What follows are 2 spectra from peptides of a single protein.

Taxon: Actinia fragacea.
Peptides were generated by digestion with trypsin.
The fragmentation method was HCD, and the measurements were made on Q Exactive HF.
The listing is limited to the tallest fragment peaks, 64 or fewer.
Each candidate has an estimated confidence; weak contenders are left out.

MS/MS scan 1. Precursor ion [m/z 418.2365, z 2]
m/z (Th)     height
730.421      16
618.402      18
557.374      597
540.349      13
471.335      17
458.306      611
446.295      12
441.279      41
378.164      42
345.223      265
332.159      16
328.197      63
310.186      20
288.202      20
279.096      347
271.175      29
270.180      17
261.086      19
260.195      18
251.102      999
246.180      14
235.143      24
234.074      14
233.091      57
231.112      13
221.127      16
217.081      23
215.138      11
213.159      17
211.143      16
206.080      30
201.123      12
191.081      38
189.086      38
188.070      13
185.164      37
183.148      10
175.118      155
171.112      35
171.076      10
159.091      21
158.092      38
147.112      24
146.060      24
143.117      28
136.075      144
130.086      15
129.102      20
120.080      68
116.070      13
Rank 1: DYVLGLR 99%
Labelled peaks:
175.118  y1
288.202  y2
345.223  y3
458.306  y4
557.374  y5
279.096  b2
378.164  b3
158.092  y1-NH3
271.175  y2-NH3
328.197  y3-NH3
441.279  y4-NH3
540.349  y5-NH3
261.086  b2-H2O
251.102  a2
143.117  internal LG-CO
171.112  internal LG
185.164  internal VL-CO
213.159  internal VL
270.180  internal VLG
136.075  Imm-Y

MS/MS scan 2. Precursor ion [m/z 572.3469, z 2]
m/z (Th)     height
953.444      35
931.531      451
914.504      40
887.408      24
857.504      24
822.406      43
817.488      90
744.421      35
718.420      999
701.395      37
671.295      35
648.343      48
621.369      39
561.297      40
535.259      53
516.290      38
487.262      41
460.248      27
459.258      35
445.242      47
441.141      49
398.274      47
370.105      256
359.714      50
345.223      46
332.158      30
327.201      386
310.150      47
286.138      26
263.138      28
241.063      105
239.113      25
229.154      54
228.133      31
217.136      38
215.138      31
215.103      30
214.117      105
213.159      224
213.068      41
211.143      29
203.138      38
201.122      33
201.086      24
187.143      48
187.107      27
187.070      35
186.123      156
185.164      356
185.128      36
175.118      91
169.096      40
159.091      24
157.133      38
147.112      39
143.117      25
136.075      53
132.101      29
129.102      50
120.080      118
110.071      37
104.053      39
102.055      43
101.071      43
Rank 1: LVNVPSFIVR 99%
Labelled peaks:
175.118  y1
621.369  y5
718.420  y6
359.714  y6(2+)
817.488  y7
931.531  y8
213.159  b2
327.201  b3
701.395  y6-NH3
914.504  y8-NH3
185.164  a2
186.123  internal VN-CO
214.117  internal VN
332.158  internal PSF
445.242  internal PSFI
120.080  Imm-F

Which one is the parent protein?
Small ribosomal subunit protein uS4 (LOC116298880, A0A6P8I5V0, Actinia tenebrosa).

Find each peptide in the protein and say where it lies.
DYVLGLR (92-98), LVNVPSFIVR (138-147).

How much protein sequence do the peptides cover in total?
covered=17; length=192 residues; coverage=9%